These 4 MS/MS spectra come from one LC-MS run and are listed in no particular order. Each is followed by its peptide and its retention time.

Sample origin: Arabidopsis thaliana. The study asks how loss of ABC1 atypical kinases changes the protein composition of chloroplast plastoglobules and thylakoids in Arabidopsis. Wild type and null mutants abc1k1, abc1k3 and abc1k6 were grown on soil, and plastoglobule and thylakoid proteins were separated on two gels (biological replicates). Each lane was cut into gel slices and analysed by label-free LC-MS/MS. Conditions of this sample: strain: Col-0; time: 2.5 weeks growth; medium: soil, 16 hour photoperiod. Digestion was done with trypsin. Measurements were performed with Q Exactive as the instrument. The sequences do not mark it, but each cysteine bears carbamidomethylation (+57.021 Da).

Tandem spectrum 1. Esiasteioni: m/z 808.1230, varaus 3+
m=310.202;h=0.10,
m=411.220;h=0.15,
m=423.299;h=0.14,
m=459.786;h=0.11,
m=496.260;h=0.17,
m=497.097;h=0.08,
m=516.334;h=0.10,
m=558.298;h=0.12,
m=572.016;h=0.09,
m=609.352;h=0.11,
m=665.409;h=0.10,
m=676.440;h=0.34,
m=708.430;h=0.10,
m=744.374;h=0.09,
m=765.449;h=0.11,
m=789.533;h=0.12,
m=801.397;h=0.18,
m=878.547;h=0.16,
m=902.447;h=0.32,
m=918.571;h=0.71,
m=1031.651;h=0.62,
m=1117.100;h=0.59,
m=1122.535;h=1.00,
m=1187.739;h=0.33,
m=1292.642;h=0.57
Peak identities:
411.220	y3 +TYK
558.298	y4 +F
744.374	y5 +W
801.397	y6 +G
902.447	y7 +T
1122.535	y9 +GY
1292.642	y11 +GI
423.299	b4
676.440	b7 +PGV
789.533	b8 +L
918.571	b9 +E
1031.651	b10 +L
1187.739	b12 +VG
Proposed peptide: LPLVPGVLELVGIGYTGWFTYK
How sure: confident
tR = 53.2 min

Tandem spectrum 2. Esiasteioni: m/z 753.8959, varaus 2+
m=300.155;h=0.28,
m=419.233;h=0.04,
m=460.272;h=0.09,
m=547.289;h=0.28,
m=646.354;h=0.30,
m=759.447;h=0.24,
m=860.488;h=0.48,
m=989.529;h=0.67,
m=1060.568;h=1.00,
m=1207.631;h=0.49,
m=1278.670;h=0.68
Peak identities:
547.289	y5
646.354	y6 +V
759.447	y7 +L
860.488	y8 +T
989.529	y9 +E
1060.568	y10 +A
1207.631	y11 +F
1278.670	y12 +A
300.155	b3 +VEA
Proposed peptide: VEAFAETLVSGLDR
How sure: confident
tR = 41.1 min

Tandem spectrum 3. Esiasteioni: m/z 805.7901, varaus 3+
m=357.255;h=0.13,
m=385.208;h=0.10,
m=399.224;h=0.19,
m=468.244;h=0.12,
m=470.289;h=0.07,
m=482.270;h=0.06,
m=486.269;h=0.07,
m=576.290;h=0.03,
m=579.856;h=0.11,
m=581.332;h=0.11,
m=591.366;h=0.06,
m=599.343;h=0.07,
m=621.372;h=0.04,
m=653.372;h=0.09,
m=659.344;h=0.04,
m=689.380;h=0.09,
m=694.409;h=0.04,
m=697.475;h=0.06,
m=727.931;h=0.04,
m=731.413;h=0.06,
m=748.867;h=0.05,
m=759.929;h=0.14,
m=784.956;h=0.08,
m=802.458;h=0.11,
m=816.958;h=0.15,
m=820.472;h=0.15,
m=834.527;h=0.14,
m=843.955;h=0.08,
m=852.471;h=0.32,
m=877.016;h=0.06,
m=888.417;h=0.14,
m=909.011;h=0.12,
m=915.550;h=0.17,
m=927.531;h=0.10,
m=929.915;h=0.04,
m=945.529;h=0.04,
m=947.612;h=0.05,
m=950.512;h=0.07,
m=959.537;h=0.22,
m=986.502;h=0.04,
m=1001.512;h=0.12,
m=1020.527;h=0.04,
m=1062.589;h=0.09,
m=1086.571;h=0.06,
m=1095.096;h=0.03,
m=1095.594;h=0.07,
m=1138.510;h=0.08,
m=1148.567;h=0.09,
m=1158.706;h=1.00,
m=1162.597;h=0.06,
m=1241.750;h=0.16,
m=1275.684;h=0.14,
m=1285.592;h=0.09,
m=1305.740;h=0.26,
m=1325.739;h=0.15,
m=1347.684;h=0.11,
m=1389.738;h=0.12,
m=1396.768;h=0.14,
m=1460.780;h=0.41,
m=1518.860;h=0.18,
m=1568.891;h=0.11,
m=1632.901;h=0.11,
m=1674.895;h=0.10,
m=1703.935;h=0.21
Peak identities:
357.255	y3 +LPK
697.475	y6 +NLL
834.527	y7 +H
947.612	y8 +I
1158.706	y10 +PN
579.856	y10++
1305.740	y11 +M(ox)
653.372	y11++
731.413	y13++ +GV
1518.860	y14 +G
759.929	y14++
1632.901	y15 +N
816.958	y15++
1703.935	y16 +A
852.471	y16++
909.011	y17++ +I
959.537	y18++ +T
1095.096	y21++ +GDV
399.224	b4
599.343	b6 +VT
1241.750	y11-CH4SO
621.372	y11-CH4SO++
727.931	y14-CH4SO++
1568.891	y15-CH4SO
784.956	y15-CH4SO++
820.472	y16-CH4SO++
843.955	y16-NH3++
877.016	y17-CH4SO++
1086.571	y21-NH3++
581.332	b6-H2O
694.409	b7-H2O
385.208	int(LGDV)
576.290	int(PNIHN)
689.380	int(PNIHNL)
1095.594	y21++ 13C
Proposed peptide: LLGDVTIANGGVM(ox)PNIHNLLLPK
How sure: confident
tR = 40.6 min

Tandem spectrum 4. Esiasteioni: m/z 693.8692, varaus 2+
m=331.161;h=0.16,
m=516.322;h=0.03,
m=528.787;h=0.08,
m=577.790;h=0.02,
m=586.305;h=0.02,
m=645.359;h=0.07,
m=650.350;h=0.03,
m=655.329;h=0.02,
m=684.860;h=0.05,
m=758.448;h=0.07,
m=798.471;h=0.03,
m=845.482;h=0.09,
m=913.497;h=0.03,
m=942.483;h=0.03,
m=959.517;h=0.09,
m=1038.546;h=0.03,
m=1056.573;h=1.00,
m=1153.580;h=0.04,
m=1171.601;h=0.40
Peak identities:
516.322	y4
645.359	y5 +E
758.448	y6 +L
845.482	y7 +S
959.517	y8 +N
1056.573	y9 +P
528.787	y9++
1171.601	y10 +D
586.305	y10++
650.350	y11++ +K
331.161	b3 +SKD
942.483	y8-NH3
1038.546	y9-H2O
1153.580	y10-H2O
577.790	y10-NH3++
684.860	precursor-H2O++
Proposed peptide: SKDPNSLEDLLR
How sure: confident
tR = 34.5 min